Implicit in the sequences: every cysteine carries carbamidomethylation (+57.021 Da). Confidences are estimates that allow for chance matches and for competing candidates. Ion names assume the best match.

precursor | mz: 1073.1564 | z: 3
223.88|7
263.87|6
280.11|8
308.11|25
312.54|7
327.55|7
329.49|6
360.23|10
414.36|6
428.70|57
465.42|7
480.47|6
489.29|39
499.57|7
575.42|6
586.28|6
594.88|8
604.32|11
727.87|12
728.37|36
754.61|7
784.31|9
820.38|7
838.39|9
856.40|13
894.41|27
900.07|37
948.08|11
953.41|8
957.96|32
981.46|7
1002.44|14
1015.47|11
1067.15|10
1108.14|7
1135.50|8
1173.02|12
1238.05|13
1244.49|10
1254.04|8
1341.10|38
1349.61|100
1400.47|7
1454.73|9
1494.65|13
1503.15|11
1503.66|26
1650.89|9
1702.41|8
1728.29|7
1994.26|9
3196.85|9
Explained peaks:
489.29	y4
604.32	y5 +D
856.40	y7 +HD
428.70	y7^2
586.28	y10^2 +SID
1454.73	y13 +IGI
727.87	y13^2
957.96	y17^2
1015.47	y18^2 +D
1173.02	y21^2 +AED
1349.61	y24^2 +PQQ
1503.15	y26^2 +FC
1002.44	y26^3
360.23	b3 +LVF
838.39	y7-H2O
953.41	y8-H2O
1341.10	y24-NH3^2
1494.65	y26-NH3^2
1067.15	precursor-H2O^3
280.11	internal FC-CO
308.11	internal FC
1503.66	y26^2 iso1
Putative peptide: LVFCPQQAEDDKCGDIGISIDHDDGTRR (high)
Modifications: only the fixed ones | Formula: C132H209N41O49S2 | Bonds covered: 11 of 27 | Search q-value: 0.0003

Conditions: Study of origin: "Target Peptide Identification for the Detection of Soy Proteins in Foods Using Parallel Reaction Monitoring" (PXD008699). The sample was obtained from Glycine max. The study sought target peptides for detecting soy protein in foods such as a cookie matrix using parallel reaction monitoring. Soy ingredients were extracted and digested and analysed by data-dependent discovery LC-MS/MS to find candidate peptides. Recorded for this sample: material: seed (soy ingredient); extract: Tris-HCl urea DTT PVPP buffer, tryptic digest. Enzyme used for proteolysis: trypsin. The peptide ions were fragmented by HCD; the mass spectrometer was Q Exactive.